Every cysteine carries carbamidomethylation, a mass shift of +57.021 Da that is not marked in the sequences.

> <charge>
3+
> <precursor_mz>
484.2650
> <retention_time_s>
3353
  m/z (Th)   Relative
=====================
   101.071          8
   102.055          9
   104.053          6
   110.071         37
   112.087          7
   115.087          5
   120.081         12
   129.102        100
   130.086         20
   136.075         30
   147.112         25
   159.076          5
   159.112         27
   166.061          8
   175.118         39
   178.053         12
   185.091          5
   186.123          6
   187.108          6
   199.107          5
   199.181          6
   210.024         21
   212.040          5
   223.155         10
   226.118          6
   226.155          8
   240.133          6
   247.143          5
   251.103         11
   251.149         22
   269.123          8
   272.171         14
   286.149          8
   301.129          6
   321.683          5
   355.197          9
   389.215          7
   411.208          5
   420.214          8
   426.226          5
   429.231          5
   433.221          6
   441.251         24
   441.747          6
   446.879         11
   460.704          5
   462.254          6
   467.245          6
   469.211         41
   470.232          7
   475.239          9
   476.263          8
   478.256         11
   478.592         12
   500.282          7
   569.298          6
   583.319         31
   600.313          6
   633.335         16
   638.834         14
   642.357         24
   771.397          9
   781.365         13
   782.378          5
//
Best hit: ERPSVPREPIDR
Est. probability: 90%
Molecular formula: C61H103N21O20; Explained intensity: 25%; Bond coverage: 6 of 11; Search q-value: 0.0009; Protein match: Peroxynitrite isomerase THAP4 (THAP4, Q8WY91); Protein positions: 247-258; Species: Homo sapiens; Neutral mass: 1449.773 Da
Peak labels: a1 (102.055), imm(R-NH3) (112.087), y1 (175.118), b2-NH3 (269.123), b2 (286.149), y10^3 (389.215), y11^3 (441.251), y7^2 (441.747), b8-H2O^2 (467.245), b4 (470.232), b8^2 (476.263), p-H2O^3 (478.256), p-NH3^3 (478.592), y4 (500.282), b5 (569.298), y10^2 (583.319), b11^2 (638.834)

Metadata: The study's record names Homo sapiens and Mus musculus. Peptides were generated by digestion with trypsin. MS used: Q Exactive.